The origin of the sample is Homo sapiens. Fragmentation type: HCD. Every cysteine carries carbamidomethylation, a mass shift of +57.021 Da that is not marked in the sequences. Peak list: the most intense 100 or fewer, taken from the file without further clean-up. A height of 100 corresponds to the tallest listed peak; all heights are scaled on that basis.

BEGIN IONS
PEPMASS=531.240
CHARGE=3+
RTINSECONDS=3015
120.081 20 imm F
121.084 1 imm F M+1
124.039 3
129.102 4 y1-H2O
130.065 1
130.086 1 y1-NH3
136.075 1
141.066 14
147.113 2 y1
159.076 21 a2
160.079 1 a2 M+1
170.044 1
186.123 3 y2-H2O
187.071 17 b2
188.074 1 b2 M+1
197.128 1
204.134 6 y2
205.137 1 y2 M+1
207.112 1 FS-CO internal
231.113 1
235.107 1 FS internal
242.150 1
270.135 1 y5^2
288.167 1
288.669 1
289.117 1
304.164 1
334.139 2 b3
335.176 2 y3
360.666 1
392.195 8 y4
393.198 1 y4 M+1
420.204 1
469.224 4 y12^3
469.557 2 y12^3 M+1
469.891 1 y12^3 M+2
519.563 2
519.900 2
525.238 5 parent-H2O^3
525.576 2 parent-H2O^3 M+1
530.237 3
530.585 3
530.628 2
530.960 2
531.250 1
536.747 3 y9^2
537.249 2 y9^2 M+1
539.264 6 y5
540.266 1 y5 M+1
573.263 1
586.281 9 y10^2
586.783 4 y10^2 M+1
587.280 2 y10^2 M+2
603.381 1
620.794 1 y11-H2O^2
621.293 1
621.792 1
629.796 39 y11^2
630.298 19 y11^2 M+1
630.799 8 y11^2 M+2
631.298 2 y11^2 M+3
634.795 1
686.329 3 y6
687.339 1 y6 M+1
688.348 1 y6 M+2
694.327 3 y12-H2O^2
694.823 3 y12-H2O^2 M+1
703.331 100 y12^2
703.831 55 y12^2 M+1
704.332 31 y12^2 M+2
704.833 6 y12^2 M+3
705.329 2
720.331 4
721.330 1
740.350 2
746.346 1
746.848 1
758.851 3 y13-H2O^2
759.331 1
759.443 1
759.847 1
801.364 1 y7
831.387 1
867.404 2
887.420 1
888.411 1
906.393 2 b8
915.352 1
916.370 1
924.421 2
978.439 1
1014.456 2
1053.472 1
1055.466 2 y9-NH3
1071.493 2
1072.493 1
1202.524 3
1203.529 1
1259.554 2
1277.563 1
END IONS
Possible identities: {"GEFSVRDDFFGMGK": "90%"}
Mods: none; Formula: C71H102N18O22S; Share of listed intensity explained: 84%; Backbone bonds with an ion: 11 of 13; Protein: C-Jun-amino-terminal kinase-interacting protein 3 (MAPK8IP3, Q9UPT6); Location: 405-418; Observed mass: 1590.698 Da; Order not fixed by the main ion series: G1-E2, R6-D7